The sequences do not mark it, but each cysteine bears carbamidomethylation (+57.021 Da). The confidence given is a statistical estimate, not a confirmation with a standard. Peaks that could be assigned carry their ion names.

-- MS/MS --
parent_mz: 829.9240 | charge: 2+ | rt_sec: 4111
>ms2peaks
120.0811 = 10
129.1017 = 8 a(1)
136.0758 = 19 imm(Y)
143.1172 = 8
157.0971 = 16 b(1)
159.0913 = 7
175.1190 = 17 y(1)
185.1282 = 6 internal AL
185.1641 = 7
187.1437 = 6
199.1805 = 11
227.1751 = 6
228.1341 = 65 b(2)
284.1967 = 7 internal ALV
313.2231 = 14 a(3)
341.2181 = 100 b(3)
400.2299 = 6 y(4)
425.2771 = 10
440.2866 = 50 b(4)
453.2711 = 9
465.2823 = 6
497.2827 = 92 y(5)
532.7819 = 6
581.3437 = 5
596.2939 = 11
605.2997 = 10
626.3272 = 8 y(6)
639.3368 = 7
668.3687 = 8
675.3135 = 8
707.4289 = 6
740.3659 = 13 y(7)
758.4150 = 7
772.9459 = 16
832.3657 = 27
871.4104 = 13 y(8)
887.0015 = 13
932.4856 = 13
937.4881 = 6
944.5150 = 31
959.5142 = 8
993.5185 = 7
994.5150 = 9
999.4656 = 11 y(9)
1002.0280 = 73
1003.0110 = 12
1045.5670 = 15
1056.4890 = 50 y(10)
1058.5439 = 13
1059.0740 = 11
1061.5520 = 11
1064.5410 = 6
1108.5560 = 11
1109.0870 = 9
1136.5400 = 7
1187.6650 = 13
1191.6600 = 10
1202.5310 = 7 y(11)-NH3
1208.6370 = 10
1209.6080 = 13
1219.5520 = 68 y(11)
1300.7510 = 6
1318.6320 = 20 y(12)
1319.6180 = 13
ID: [+43.0058]-IALVYGQMNEPPGAR
Conf.: 90%
Modifications: carbamylation on the N-terminus
Calculated mass: 1657.8246 Da
Mass error: +5.3 ppm
Intensity explained: 54%
Cleavages seen: 12 of 14
Protein: ATP synthase subunit beta (atpD, P26527)
Location: 222-236
Neutral mass: 1657.833 Da
Residues whose order the peaks leave open: P12-A14

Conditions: Sample species: Synechocystis sp. PCC 6803 substr. GT-S. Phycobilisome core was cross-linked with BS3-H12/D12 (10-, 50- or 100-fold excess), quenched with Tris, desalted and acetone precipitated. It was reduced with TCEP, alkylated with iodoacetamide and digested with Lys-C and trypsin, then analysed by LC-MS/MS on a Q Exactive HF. Conditions of this sample: treatment: BS3 chemical cross-linking. Enzyme: trypsin. Which instrument? Q Exactive HF.